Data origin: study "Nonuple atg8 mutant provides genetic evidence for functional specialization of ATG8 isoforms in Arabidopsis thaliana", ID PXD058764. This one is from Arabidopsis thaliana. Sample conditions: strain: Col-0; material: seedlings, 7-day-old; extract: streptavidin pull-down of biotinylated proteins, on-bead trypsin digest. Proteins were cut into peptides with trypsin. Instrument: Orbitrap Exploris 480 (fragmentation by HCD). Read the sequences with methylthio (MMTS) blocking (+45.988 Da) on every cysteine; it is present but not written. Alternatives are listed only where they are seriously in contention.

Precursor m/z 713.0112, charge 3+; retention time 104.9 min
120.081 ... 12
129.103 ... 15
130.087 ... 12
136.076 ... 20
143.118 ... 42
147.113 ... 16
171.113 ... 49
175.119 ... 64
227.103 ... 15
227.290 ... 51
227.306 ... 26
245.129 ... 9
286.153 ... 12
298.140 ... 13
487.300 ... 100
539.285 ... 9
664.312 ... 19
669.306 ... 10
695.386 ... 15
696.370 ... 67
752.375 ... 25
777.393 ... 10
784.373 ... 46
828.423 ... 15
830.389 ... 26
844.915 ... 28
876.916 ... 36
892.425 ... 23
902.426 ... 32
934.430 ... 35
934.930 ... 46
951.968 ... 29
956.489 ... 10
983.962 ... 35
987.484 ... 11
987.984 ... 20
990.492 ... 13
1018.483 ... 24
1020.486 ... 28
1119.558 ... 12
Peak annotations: 175.119 = y1 +R, 664.312 = y5, 777.393 = y6 +I, 892.425 = y7 +D, 1020.486 = y8 +Q, 1119.558 = y9 +V, 784.373 = y13++, 876.916 = y15++ +GQ, 934.430 = y16++ +D, 983.962 = y17++ +V, 171.113 = b2 +VA, 1018.483 = b10, 828.423 = y7-CH4SO, 956.489 = y8-CH4SO, 752.375 = y13-CH4SO++, 844.915 = y15-CH4SO++, 902.426 = y16-CH4SO++, 951.968 = y17-CH4SO++, 143.118 = a2, 990.492 = a10, 934.930 = y16++ M+1
Hits:
1. VAVDGQPESIVQDIENM(ox)VR, carrying a sodium ion in place of a proton (+21.982 Da) at an undetermined site, 90%